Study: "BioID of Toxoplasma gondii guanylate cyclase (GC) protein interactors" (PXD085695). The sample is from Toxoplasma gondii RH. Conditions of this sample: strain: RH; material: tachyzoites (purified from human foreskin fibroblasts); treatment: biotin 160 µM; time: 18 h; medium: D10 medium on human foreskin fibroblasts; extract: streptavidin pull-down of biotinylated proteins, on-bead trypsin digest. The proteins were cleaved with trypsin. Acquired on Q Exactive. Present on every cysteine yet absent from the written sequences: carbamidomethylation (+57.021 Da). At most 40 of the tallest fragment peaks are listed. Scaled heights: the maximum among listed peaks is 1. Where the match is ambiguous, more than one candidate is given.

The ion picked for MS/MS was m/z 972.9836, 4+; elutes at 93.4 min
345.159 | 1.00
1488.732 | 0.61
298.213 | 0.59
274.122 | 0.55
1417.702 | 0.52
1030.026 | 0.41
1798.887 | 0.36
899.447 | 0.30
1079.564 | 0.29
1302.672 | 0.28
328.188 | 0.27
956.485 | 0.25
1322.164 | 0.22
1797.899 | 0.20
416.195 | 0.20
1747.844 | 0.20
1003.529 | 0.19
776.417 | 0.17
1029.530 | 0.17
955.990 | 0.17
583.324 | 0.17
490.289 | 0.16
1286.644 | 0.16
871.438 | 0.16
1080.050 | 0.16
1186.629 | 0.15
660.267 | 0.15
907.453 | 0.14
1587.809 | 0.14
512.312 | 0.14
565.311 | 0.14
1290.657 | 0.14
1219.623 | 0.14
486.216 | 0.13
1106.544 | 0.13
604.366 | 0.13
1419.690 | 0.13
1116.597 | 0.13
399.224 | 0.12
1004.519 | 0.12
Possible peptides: {"LAIVDPATGKQPLCDASGTFVCVAN[Deamidated]GEIYNHVELTK": 0.90}
Chemical formula: C170H270N44O56S2 | Precursor mass error: -0.5 ppm | Intensity explained: 36% | Cleavages seen: 10 of 35 | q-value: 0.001
Interpreted peaks: {"490.289": "y4", "1003.529": "y8", "1116.597": "y9", "1302.672": "y11", "1417.702": "y12", "1488.732": "y13", "1587.809": "y14", "1747.844": "y15", "298.213": "b3", "512.312": "b5", "328.188": "int. IVD", "399.224": "int. AIVD", "583.324": "int. PATGKQ"}